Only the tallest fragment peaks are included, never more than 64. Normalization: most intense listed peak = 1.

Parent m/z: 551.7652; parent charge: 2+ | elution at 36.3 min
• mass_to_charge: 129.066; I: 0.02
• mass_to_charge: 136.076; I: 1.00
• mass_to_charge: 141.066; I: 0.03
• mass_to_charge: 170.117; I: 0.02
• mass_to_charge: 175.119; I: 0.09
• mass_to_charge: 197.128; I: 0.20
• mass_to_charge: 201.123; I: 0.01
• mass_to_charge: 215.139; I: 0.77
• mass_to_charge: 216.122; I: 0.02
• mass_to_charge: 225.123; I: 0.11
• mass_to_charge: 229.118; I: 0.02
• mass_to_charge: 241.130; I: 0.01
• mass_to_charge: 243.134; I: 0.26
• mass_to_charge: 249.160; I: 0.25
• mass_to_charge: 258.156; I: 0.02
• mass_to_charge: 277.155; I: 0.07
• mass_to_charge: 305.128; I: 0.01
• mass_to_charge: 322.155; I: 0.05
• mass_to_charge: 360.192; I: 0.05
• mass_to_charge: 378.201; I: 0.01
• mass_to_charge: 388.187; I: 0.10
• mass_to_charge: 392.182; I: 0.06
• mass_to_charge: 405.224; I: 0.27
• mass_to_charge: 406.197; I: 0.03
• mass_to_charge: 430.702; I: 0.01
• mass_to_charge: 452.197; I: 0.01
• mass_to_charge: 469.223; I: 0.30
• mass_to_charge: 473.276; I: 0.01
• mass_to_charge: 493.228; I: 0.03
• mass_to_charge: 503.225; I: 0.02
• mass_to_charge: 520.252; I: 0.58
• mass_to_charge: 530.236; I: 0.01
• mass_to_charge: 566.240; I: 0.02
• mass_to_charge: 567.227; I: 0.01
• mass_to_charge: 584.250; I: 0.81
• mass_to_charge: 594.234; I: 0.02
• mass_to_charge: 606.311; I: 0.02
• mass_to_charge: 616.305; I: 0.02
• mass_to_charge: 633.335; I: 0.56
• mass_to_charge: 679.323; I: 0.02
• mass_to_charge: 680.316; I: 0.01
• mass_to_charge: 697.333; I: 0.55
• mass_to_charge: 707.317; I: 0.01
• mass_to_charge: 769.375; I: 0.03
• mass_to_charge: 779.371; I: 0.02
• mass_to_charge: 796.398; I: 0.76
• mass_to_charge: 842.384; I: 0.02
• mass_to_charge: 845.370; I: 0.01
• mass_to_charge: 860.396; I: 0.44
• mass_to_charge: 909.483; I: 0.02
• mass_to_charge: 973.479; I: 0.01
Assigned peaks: 175.12 = y1, 322.16 = y2, 469.22 = y3, 584.25 = y4, 697.33 = y5, 860.40 = y6, 430.70 = y6++, 973.48 = y7, 243.13 = b2, 406.20 = b3, 258.16 = y2-CH4SO, 305.13 = y2-NH3, 405.22 = y3-CH4SO, 452.20 = y3-NH3, 520.25 = y4-CH4SO, 566.24 = y4-H2O, 567.23 = y4-NH3, 633.34 = y5-CH4SO, 679.32 = y5-H2O, 796.40 = y6-CH4SO, 842.38 = y6-H2O, 909.48 = y7-CH4SO, 225.12 = b2-H2O, 388.19 = b3-H2O, 215.14 = a2, 378.20 = a3, 201.12 = int. LD-CO, 229.12 = int. LD, 249.16 = int. LY-CO, 277.16 = int. LY, 392.18 = int. YLD, 136.08 = Imm-Y
Match: ELYLDFM(+15.99)R
Confidence in the match: confident, 99%
PTMs: oxidation on M7; Elemental formula: C50H75N11O15S; Calculated monoisotopic mass: 1101.5165 Da; Explained intensity: 93%; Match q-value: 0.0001; Source protein: Two component regulator three Y domain protein (Fjoh_0602, A5FMD2)

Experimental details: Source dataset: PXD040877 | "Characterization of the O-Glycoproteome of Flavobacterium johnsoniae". The sample comes from Flavobacterium johnsoniae UW101. Recorded for this sample: strain: UW101; extract: SDS-PAGE gel bands, trypsin digest. Enzyme used for proteolysis: trypsin. The mass spectrometer used for acquisition was Orbitrap Fusion Lumos.